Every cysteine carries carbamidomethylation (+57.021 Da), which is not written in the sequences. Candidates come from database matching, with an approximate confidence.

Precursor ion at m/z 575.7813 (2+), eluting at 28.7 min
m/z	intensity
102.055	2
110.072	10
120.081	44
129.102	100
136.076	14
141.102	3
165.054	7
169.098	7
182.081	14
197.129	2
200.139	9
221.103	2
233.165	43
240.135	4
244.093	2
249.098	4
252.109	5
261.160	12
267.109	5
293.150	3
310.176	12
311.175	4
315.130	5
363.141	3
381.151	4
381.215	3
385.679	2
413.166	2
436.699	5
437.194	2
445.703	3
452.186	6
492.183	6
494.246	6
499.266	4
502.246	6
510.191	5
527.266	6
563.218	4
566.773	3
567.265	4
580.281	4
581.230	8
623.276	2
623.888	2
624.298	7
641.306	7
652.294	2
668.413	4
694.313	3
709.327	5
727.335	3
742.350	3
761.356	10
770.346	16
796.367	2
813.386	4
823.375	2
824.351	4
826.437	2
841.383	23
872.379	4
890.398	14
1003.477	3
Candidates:
1) FLEHNEAKY (near certain, 99%)
Modified residues: none; Calculated monoisotopic mass: 1149.5455 Da; Error: +2.2 ppm; Protein match: Transmembrane anterior posterior transformation protein 1 homolog (TAPT1, Q6NXT6); Taxon: Homo sapiens; Residues the ladder does not order: none
Annotation: immonium E at 102.055, immonium H at 110.072, immonium F at 120.081, immonium Y at 136.076, y1 at 182.081, int(AK) at 200.139, a2 at 233.165, int(NE) at 244.093, int(EH-H2O) at 249.098, int(HN) at 252.109, b2 at 261.160, int(EH) at 267.109, y2-NH3 at 293.150, y2 at 310.176, int(NEA) at 315.130, int(EHN-H2O) at 363.141, int(EHN) at 381.151, y3 at 381.215, b6^2 at 385.679, y7-H2O^2 at 436.699, y7-NH3^2 at 437.194, y7^2 at 445.703, int(HNEA) at 452.186, a4 at 499.266, y8^2 at 502.246, int(EHNE) at 510.191, b4 at 527.266, parent-H2O^2 at 566.773, parent-NH3^2 at 567.265, y5 at 624.298, b5 at 641.306, a6 at 742.350, y6 at 761.356, b6 at 770.346, a7 at 813.386, b7-H2O at 823.375, b7-NH3 at 824.351, b7 at 841.383, y7-H2O at 872.379, y7 at 890.398, y8 at 1003.477

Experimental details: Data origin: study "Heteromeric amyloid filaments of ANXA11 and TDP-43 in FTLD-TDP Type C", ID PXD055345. Taxonomy: Homo sapiens. Conditions of this sample: material: prefrontal cortex, sarkosyl-insoluble filament extract; clinical group: FTLD-TDP type C; extract: sarkosyl-insoluble, chymotrypsin digest; fraction: 2. The sample was digested using chymotrypsin. Fragmentation by HCD; spectra measured on Q Exactive Plus.